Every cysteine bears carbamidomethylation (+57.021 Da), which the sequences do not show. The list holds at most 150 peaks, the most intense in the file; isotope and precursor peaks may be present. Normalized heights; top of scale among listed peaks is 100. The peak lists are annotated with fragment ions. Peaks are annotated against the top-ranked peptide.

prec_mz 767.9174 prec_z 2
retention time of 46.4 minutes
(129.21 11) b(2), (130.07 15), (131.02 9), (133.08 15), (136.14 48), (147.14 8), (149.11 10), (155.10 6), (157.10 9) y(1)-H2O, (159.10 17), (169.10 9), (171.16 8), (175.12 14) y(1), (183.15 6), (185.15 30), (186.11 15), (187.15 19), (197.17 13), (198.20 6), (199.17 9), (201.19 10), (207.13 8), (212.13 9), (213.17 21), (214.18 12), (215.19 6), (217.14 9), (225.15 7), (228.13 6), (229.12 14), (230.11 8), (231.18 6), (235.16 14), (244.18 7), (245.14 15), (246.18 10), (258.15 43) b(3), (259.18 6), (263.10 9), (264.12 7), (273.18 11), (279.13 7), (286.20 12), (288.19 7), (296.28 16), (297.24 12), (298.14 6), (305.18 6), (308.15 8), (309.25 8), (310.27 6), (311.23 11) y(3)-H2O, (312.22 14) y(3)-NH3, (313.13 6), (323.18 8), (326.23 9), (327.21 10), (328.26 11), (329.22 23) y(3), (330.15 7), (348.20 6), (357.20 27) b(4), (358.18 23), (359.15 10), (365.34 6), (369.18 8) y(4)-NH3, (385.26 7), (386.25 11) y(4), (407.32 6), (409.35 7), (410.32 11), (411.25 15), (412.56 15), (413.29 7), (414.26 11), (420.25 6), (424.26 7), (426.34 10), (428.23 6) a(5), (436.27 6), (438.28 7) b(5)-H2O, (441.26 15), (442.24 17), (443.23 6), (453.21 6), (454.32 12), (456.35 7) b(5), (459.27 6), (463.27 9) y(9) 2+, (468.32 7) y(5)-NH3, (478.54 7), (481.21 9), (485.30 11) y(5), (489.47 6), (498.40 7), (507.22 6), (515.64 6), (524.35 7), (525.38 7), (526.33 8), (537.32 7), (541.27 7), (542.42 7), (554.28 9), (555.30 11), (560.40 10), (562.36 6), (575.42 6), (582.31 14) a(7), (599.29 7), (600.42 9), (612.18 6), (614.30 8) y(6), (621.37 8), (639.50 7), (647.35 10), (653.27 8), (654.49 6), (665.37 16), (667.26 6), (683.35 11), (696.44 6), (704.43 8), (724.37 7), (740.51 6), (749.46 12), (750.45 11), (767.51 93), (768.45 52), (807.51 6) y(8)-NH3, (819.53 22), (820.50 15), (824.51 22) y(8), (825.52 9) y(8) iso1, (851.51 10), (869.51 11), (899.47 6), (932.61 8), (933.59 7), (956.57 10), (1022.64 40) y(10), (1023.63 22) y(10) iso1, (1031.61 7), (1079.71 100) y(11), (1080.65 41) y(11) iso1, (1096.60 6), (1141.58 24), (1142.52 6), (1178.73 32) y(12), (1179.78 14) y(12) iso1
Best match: AGEVVGPTPLEVGGPR, high
Mods: none
Formula: C67H111N19O22
Monoisotopic mass: 1533.8151 Da
Error: +3.3 ppm
Share of listed intensity explained: 28%
Bond coverage: 12 of 15
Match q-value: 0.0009
Protein match: Flagellar attachment zone protein 1 conserved domain-containing protein (1F7.250, Q586D0)
Protein's organism: Trypanosoma brucei
Measured neutral mass: 1533.820 Da

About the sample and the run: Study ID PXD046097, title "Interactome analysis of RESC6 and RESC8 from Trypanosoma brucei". Sample origin: Trypanosoma brucei. The sample: strain: procyclic form 29-13; material: mitochondrial extract; extract: streptavidin pulldown of biotinylated proteins; genotype: RESC8-TurboID, RESC14 RNAi. Protease: trypsin. The measurements used Orbitrap Fusion Lumos as the mass spectrometer and HCD for fragmentation. Fragment tolerance: 0.5 m/z.